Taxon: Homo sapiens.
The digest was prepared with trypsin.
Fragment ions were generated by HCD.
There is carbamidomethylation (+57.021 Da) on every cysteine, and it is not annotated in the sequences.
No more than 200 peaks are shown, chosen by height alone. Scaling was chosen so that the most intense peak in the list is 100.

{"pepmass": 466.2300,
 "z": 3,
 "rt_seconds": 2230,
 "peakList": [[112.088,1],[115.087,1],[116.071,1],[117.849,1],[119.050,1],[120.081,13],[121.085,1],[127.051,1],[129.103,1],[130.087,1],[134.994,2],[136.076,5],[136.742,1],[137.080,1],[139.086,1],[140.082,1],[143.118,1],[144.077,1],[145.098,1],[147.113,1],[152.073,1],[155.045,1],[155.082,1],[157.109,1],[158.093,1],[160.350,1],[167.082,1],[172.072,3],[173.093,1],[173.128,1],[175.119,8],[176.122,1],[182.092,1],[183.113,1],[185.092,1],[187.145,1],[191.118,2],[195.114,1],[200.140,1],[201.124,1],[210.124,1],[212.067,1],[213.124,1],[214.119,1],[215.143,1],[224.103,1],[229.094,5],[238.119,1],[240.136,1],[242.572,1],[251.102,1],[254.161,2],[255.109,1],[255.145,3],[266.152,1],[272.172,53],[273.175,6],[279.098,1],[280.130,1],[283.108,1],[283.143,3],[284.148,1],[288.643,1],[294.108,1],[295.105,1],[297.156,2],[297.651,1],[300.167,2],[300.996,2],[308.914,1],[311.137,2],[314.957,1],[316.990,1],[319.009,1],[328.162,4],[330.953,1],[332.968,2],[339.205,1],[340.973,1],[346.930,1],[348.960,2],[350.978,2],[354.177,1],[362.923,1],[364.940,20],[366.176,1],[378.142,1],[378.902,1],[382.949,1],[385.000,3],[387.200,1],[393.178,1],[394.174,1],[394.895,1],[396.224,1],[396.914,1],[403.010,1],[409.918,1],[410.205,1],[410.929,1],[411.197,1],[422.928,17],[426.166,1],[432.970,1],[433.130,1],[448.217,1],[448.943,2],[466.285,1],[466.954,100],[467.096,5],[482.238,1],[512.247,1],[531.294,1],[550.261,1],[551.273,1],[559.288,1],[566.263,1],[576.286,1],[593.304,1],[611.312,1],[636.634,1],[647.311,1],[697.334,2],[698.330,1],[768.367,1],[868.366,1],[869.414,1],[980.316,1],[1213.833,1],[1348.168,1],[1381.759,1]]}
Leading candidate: NGGVVTTAFYDPR
Confidence in the match: fairly confident, 90%
Modified residues: none | Formula: C62H93N17O20 | Theoretical neutral mass: 1395.6783 Da | Precursor mass error: -7.2 ppm | Cleavages seen: 10 of 12 | Protein: Large ribosomal subunit protein uL15m (MRPL15, Q9P015) | Measured neutral mass: 1395.668 Da
Labelled peaks: imm R-17 (112.088) | imm F (120.081) | imm F iso1 (121.085) | imm Y (136.076) | imm Y iso1 (137.080) | a2 (144.077) | TA-28 internal (145.098) | b2-17 (155.045) | TA-18 internal (155.082) | y1-18 (157.109) | y1-17 (158.093) | b2 (172.072) | TA internal (173.093) | VT-28 internal (173.128) | y1 (175.119) | y1 iso1 (176.122) | VT-18 internal (183.113) | VT internal (201.124) | b3-17 (212.067) | GGV internal (214.119) | b3 (229.094) | YD-28 internal (251.102) | y2-18 (254.161) | y2-17 (255.145) | y2 (272.172) | y2 iso1 (273.175) | YD internal (279.098) | a4 (300.167) | b4-17 (311.137) | b4 (328.162) | y3 (387.200) | b5-17 (410.205) | FYD internal (426.166) | y4 (550.261) | y10-17^2 (576.286) | b7-18 (611.312) | y5 (697.334) | y6 (768.367) | y7 (869.414)